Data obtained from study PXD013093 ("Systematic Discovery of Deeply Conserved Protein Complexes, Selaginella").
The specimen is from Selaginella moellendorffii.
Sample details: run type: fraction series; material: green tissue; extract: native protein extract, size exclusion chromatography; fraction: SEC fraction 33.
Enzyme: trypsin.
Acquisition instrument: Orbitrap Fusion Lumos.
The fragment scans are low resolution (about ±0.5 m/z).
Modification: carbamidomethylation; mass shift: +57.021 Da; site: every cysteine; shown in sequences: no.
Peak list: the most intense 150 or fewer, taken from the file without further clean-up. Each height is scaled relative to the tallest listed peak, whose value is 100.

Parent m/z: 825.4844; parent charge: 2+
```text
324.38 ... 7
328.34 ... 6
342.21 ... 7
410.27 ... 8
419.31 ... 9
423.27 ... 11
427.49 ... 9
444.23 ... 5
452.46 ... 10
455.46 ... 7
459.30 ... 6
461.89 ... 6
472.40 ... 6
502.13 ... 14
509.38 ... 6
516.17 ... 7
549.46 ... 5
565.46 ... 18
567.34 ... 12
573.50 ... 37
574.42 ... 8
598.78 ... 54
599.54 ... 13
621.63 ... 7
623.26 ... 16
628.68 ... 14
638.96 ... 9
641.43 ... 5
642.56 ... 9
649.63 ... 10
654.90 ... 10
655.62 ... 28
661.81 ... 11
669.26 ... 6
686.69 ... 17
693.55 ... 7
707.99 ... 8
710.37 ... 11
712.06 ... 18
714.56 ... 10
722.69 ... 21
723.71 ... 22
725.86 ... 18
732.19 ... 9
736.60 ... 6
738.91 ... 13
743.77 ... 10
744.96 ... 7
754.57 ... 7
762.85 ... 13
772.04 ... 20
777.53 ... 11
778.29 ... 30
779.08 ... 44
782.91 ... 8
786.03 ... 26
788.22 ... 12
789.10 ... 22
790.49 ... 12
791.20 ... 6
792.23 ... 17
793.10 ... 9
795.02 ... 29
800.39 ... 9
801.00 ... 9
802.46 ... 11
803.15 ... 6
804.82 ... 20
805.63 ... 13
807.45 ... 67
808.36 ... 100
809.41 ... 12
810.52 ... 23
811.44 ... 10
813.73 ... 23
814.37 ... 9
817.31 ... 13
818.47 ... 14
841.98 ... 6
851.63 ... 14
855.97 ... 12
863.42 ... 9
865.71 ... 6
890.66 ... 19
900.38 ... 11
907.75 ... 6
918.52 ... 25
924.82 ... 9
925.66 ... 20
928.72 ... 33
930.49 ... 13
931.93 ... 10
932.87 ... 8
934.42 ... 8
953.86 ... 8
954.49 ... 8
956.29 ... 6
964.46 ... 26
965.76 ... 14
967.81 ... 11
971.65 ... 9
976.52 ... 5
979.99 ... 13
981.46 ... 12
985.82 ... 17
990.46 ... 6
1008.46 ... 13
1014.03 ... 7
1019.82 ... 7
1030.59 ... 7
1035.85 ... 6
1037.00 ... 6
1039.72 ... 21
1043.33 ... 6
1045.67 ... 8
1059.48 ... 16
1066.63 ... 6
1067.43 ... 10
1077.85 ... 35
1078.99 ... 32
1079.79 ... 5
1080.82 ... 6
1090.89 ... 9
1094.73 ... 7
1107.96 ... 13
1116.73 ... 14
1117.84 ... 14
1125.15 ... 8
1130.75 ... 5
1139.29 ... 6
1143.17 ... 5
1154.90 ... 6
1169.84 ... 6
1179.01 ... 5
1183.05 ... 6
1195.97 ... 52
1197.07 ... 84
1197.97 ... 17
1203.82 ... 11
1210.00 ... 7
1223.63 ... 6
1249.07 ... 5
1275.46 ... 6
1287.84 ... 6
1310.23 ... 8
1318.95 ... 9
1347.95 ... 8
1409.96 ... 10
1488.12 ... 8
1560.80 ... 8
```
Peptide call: VLELPGIELIGINNR
Confidence in the match: good
Chemical formula: C74H128N20O22
Error: +1.8 ppm
Intensity explained: 15%
Precursor neutral mass: 1648.954 Da
What each peak is:
ion	m/z
b3-H2O	324.38
a4	427.49
b4	455.46
y5	573.50
y5 isotope	574.42
y11++	598.78
y6	686.69
b7	722.69
b8	851.63
y8	928.72
b10	1077.85
y10-H2O	1080.82
b11-H2O	1116.73
y11	1195.97